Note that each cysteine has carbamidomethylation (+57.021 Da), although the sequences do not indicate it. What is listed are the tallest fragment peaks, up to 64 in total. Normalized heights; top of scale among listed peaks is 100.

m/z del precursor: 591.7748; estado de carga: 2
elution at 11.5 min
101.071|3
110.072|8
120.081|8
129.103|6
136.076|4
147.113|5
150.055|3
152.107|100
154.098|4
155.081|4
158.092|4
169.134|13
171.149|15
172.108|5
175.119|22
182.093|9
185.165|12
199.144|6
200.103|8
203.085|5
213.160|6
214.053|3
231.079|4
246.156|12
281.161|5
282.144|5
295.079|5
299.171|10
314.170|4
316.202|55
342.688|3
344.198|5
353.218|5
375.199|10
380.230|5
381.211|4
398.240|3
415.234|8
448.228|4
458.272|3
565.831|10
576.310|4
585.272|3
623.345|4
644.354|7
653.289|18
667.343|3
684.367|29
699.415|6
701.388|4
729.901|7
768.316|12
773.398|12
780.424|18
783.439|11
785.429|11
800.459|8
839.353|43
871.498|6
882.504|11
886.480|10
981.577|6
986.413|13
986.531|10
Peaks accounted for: y1 = 175.119; y2 = 246.156; y3 = 375.199; y5 = 653.289; y6 = 768.316; y7 = 839.353; y8 = 986.413; b2 = 344.198; b3 = 415.234; y1-NH3 = 158.092; a1 = 169.134; a2 = 316.202; imm. F = 120.081; imm. Y = 136.076
Proposed peptide: K[+68.0262]FADYDEAR
Confidence: 90%
Calculated monoisotopic mass: 1181.5353 Da; Precursor error: -0.2 ppm; Explained intensity: 34%; Precursor neutral mass: 1181.535 Da; Cleavage: one end was not made by the enzyme

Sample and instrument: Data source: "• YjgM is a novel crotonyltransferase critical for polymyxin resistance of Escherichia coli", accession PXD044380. The sample is from Escherichia coli. Sample details: material: whole-cell protein; genotype: wild type; extract: crotonyl-lysine peptide enrichment. Proteolytic enzyme: trypsin. Precursors were fragmented using HCD; instrument: Q Exactive.